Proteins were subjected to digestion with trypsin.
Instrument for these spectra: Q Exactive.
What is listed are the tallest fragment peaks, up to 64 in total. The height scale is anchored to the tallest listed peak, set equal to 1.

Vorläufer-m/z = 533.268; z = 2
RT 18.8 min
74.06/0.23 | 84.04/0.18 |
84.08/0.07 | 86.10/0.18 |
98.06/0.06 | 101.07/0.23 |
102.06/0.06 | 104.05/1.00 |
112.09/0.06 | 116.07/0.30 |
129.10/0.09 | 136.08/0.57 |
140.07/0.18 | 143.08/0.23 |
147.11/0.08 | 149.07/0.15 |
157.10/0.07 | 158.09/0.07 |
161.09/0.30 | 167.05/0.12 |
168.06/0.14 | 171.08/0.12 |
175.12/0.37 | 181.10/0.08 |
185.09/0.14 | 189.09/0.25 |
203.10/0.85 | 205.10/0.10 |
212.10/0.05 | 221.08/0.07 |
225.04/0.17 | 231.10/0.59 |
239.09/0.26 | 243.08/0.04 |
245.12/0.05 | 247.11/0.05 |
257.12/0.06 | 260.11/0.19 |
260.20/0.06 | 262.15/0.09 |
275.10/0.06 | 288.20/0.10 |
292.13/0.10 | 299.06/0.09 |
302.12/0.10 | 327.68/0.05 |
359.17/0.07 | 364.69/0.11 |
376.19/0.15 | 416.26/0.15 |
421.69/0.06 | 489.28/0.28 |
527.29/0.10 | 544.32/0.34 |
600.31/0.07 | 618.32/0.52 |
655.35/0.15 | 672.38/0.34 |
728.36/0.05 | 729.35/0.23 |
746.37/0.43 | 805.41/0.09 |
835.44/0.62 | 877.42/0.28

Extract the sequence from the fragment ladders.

Precursor m/z = 533.268, charge = 2+, neutral mass = 1064.521 Da.

Beginning at water plus a proton (19.018), read the y ions from the C-terminus:
y1 175.12: +156.10 = R
y2 288.20: +113.08 = L/I
y3 416.26: +128.06 = Q
y4 544.32: +128.06 = Q
y5 672.38: +128.06 = Q
y6 835.44: +163.06 = Y
From the final y ion to the whole peptide (MH+): 230.09 = possibly E + T

Putting the steps together: (230.09 Da)YQQQLR. This is not a full sequence. Read L as L or I.

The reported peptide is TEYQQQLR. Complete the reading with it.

Gap 230.09 -> TE (230.090)
Total: 1064.525 Da calculated, 1064.521 Da from the precursor.

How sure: confident, 99%
Labelled peaks:
m/z 74.06: a_1+
m/z 84.04: imm. E-H2O
m/z 86.10: imm. L/I
m/z 101.07: imm. Q
m/z 102.06: imm. E
m/z 112.09: imm. R-NH3
m/z 136.08: imm. Y
m/z 158.09: y_1-NH3+
m/z 175.12: y_1+
m/z 203.10: a_2+
m/z 231.10: b_2+
m/z 288.20: y_2+
m/z 416.26: y_3+
m/z 527.29: y_4-NH3+
m/z 544.32: y_4+
m/z 655.35: y_5-NH3+
m/z 672.38: y_5+
m/z 835.44: y_6+
Likely co-fragmented peptide: STMQELNSR (2+, m/z 533.25): b_2+ 189.09, y_2+ 262.15, y_3+ 376.19, y_4+ 489.28, y_5+ 618.32, y_6+ 746.37, y_7+ 877.42